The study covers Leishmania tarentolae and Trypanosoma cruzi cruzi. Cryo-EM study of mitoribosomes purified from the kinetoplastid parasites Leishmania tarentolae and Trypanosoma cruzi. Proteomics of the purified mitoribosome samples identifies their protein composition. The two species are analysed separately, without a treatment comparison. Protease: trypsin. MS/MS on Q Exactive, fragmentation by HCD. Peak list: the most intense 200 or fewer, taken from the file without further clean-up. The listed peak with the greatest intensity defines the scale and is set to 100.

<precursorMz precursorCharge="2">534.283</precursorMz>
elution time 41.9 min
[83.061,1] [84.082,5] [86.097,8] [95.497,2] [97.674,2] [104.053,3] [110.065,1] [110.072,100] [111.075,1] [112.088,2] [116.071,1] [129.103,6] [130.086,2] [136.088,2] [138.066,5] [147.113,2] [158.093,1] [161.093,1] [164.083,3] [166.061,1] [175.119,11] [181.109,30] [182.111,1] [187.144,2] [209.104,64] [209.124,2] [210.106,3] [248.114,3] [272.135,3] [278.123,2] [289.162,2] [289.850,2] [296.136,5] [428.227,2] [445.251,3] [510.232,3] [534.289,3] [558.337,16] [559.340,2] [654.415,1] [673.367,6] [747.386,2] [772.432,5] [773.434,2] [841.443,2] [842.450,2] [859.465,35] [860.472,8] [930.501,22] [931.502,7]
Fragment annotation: imm. L/I 86.10, imm. H 110.07, imm. H iso1 111.08, imm. R-NH3 112.09, y1-NH3 158.09, y1 175.12, a2 181.11, a2 iso1 182.11, b2 209.10, b2 iso1 210.11, y2-NH3 272.14, b3-H2O 278.12, y2 289.16, b3 296.14, y4-NH3 428.23, y4 445.25, b5 510.23, y5 558.34, y5 iso1 559.34, y6 673.37, y7 772.43, y7 iso1 773.43, y8 859.47, y8 iso1 860.47, y9 930.50, y9 iso1 931.50
What it could be: {"HASVDIGVNR": 0.99}
PTMs: none
Calculated mass: 1066.5520 Da
Matched intensity: 86%
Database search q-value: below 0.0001
Neutral mass: 1066.551 Da
Stretches of unproven order: G7-V8